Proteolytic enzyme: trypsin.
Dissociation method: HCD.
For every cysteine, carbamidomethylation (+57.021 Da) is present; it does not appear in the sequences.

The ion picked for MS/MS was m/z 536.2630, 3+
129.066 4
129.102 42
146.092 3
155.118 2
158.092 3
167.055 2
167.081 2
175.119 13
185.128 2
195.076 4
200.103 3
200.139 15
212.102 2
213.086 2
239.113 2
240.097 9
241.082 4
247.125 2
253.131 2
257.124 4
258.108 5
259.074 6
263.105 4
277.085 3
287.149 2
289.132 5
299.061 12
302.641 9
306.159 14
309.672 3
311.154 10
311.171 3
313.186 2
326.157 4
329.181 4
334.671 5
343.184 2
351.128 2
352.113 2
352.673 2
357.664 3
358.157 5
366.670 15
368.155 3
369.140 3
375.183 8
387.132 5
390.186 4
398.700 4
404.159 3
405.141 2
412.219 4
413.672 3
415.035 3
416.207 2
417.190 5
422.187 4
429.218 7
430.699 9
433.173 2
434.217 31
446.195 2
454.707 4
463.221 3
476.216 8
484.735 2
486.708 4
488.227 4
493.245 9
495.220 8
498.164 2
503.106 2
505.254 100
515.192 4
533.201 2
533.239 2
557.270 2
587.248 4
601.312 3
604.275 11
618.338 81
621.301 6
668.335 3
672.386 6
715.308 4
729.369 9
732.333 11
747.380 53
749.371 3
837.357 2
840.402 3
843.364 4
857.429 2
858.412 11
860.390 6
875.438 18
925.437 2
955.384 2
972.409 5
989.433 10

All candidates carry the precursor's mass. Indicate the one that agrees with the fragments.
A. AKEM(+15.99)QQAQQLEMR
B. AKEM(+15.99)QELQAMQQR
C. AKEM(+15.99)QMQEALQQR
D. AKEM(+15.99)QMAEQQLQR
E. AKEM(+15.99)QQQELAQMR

E (AKEM(+15.99)QQQELAQMR). Matching the b and y ions to the spectrum gives 10 for A, 6 for B, 7 for C, 8 for D and 20 for E.

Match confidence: near certain, 98%
Annotation: y1-NH3 = 158.092 | y1 = 175.119 | internal-LA = 185.128 | internal-AQ = 200.103 | b2 = 200.139 | internal-QE-H2O = 240.097 | y4²⁺ = 253.131 | internal-QQ = 257.124 | internal-QE = 258.108 | internal-EM(+15.99)-H2O = 259.074 | internal-EM(+15.99) = 277.085 | y2-NH3 = 289.132 | b5²⁺ = 302.641 | y2 = 306.159 | y5²⁺ = 309.672 | b3-H2O = 311.171 | internal-LAQ = 313.186 | b3 = 329.181 | b6-H2O²⁺ = 357.664 | b6-NH3²⁺ = 358.157 | b6²⁺ = 366.670 | internal-EM(+15.99)Q-H2O = 387.132 | internal-M(+15.99)QQ = 404.159 | internal-EM(+15.99)Q = 405.141 | b4-CH4SO = 412.219 | y3-H2O = 416.207 | y3-NH3 = 417.190 | b7-NH3²⁺ = 422.187 | y7-H2O²⁺ = 429.218 | b7²⁺ = 430.699 | y3 = 434.217 | b4 = 476.216 | b8-NH3²⁺ = 486.708 | y4-NH3 = 488.227 | y8-H2O²⁺ = 493.245 | b8²⁺ = 495.220 | y4 = 505.254 | internal-EM(+15.99)QQ = 533.201 | internal-KEM(+15.99)Q = 533.239 | y9-H2O²⁺ = 557.270 | b5-NH3 = 587.248 | y5-NH3 = 601.312 | b5 = 604.275 | y5 = 618.338 | b6-CH4SO = 668.335 | b6-NH3 = 715.308 | y6-H2O = 729.369 | b6 = 732.333 | y6 = 747.380 | b7-NH3 = 843.364 | y7-H2O = 857.429 | y7-NH3 = 858.412 | b7 = 860.390 | y7 = 875.438 | b8-CH4SO = 925.437 | b8-NH3 = 972.409 | b8 = 989.433